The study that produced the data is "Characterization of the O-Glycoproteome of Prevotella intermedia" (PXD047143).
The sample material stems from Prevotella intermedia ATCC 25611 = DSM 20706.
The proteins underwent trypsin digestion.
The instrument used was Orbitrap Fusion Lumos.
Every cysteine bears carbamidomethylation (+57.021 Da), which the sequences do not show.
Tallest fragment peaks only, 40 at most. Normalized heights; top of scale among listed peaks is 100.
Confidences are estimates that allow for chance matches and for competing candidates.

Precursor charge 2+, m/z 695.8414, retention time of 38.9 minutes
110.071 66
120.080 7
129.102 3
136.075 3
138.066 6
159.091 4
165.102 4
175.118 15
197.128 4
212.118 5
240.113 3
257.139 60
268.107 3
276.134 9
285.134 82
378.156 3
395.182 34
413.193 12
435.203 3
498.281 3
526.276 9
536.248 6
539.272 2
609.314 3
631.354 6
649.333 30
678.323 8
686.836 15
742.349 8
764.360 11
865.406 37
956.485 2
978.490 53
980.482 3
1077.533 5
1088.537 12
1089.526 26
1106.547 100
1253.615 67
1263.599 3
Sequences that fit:
1. HFQLTDLTMER - 99%
Modifications: none; Bond coverage: 9 of 10; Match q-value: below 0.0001; Measured neutral mass: 1389.668 Da; Order not shown by the fragments: M9-E10
Peaks accounted for: 175.12 -> y1, 435.20 -> y3, 536.25 -> y4, 649.33 -> y5, 764.36 -> y6, 865.41 -> y7, 978.49 -> y8, 1106.55 -> y9, 1253.62 -> y10, 285.13 -> b2, 413.19 -> b3, 526.28 -> b4, 742.35 -> b6, 956.49 -> b8, 1088.54 -> y9-H2O, 1089.53 -> y9-NH3, 395.18 -> b3-H2O, 609.31 -> b5-H2O, 257.14 -> a2, 498.28 -> a4, 686.84 -> p-H2O++, 276.13 -> int(FQ), 110.07 -> imm H, 120.08 -> imm F